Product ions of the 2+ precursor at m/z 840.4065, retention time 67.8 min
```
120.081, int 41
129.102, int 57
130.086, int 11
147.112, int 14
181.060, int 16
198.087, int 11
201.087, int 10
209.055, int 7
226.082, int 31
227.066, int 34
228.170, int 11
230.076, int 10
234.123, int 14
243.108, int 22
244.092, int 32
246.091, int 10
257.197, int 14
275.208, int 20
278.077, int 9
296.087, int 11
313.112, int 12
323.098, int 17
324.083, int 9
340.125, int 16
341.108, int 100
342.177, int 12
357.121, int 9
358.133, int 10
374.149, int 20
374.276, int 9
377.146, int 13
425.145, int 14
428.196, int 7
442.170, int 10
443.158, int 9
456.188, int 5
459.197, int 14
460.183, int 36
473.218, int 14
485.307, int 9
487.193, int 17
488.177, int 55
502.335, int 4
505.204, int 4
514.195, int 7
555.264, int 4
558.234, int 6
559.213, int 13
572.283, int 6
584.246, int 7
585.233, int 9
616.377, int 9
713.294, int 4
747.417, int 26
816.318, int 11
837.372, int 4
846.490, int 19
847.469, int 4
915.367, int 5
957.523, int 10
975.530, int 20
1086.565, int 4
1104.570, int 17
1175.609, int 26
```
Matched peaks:
147.112 → y(1)
275.208 → y(2)
374.276 → y(3)
502.335 → y(4)
616.377 → y(5)
747.417 → y(6)
846.490 → y(7)
975.530 → y(8)
1104.570 → y(9)
1175.609 → y(10)
244.092 → b(2)
358.133 → b(3)
505.204 → b(4)
129.102 → y(1)-H2O
130.086 → y(1)-NH3
257.197 → y(2)-H2O
485.307 → y(4)-NH3
957.523 → y(8)-H2O
1086.565 → y(9)-H2O
226.082 → b(2)-H2O
227.066 → b(2)-NH3
340.125 → b(3)-H2O
341.108 → b(3)-NH3
487.193 → b(4)-H2O
488.177 → b(4)-NH3
558.234 → b(5)-H2O
559.213 → b(5)-NH3
816.318 → b(7)-H2O
201.087 → int AE
228.170 → int VK
230.076 → int DN
243.108 → int NQ
246.091 → int MN
342.177 → int NQV
374.149 → int MNQ
377.146 → int DNF
473.218 → int VMNQ
120.081 → F immonium
Interpretation: QDNFAEEVMNQVKK
Confidence in the match: high, 99%
Alternative assignments: nothing close
Modifications: none
Calculated monoisotopic mass: 1678.7985 Da
Precursor error: -0.0 ppm
Bond coverage: 12 of 13
Protein: Elongation factor Ts (tsf, A0A0B6AK42)
Position in protein: 280-293
Observed mass: 1678.798 Da
Residues whose order the peaks leave open: Q1-D2

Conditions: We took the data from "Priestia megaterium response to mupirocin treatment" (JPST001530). The specimen is from Priestia megaterium NBRC 15308 = ATCC 14581. Proteins were cut into peptides with trypsin. The spectra were recorded on Q Exactive.